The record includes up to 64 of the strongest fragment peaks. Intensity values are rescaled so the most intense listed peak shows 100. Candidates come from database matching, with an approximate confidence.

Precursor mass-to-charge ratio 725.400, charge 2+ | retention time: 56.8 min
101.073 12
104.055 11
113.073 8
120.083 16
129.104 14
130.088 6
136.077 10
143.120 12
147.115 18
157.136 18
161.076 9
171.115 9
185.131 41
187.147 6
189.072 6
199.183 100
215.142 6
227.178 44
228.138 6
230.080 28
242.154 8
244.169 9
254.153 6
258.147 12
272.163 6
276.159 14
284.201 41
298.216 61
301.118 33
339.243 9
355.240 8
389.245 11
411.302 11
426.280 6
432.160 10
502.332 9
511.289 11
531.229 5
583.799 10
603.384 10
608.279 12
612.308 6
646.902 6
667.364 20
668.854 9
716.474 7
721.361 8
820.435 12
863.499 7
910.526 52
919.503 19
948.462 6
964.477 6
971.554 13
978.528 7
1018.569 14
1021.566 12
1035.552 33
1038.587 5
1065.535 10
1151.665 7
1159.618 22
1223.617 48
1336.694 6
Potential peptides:
- ILGMGDM[Oxidation]LTLIEK (0.99)
Measured neutral mass: 1448.785 Da
Fragment ions:
- y1, 147.115
- y2, 276.159
- y3, 389.245
- y4, 502.332
- y5, 603.384
- y7, 863.499
- y8, 978.528
- y9, 1035.552
- y10++, 583.799
- y11, 1223.617
- y11++, 612.308
- y12, 1336.694
- y12++, 668.854
- b2, 227.178
- b3, 284.201
- b9, 948.462
- y1-H2O, 129.104
- y1-NH3, 130.088
- y2-H2O, 258.147
- y9-CH4SO, 971.554
- y11-CH4SO, 1159.618
- a2, 199.183
- imm(M), 104.055
Likely interfering peptide: DNAMVVVITNMDK, 2+, precursor 725.37. Ions: b2 230.080, b3 301.118, b4 432.160, b5 531.229, y5 608.279, y6 721.361, y7 820.435, y8 919.503, y9 1018.569

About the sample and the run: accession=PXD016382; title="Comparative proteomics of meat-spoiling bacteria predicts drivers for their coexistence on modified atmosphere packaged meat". The protease here was trypsin. Data were collected with HCD fragmentation on Q Exactive HF-X.